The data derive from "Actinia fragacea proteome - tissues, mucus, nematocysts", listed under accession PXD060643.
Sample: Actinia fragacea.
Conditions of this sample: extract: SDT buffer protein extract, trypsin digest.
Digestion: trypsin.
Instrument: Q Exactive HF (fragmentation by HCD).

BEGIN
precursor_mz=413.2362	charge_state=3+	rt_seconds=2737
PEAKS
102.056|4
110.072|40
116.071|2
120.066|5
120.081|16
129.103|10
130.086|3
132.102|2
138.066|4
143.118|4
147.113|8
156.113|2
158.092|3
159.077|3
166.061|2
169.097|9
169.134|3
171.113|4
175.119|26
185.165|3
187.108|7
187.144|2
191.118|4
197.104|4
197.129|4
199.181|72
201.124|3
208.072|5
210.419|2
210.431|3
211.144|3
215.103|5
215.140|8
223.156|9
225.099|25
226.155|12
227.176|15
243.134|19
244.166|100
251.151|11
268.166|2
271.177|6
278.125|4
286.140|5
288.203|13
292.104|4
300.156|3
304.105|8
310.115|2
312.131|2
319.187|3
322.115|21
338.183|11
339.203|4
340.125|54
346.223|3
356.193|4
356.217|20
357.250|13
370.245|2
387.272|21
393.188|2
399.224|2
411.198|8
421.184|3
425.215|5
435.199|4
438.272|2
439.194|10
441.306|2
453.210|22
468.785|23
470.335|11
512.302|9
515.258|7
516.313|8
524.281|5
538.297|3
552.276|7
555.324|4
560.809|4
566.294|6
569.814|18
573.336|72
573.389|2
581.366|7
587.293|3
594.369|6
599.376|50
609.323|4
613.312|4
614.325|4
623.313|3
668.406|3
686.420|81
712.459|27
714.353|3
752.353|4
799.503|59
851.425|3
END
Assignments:
mz,ion
175.119,y1
288.203,y2
387.272,y3
516.313,y4
573.336,y5
686.420,y6
799.503,y7
468.785,y8^2
512.302,y9^2
569.814,y10^2
215.103,b2
439.194,b4
552.276,b5
851.425,b8
158.092,y1-17
271.177,y2-17
370.245,y3-17
555.324,y5-18
668.406,y6-18
560.809,y10-18^2
421.184,b4-18
187.108,a2
411.198,a4
524.281,a5
286.140,internal GEV
300.156,internal LGE
322.115,internal DSH-18
338.183,internal SHL
340.125,internal DSH
399.224,internal LGEV
453.210,internal DSHL
102.056,imm E
110.072,imm H
Ranked matches:
  VDSHLLGEVLR (confidence 99%)
Modifications: none | Chemical formula: C54H92N16O17 | Calculated mass: 1236.6826 Da | Explained intensity: 48% | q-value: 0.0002 | From protein: Myosin-2 essential light chain-like (LOC116290646, A0A6P8HLU3) | Neutral mass: 1236.687 Da | Residues the ladder does not order: none
Likely also present: IIELLPK (2+), giving y1 147.113, b2 227.176, y2 244.166, b3 356.217, y3 357.250, y4 470.335, y5 599.376, y6 712.459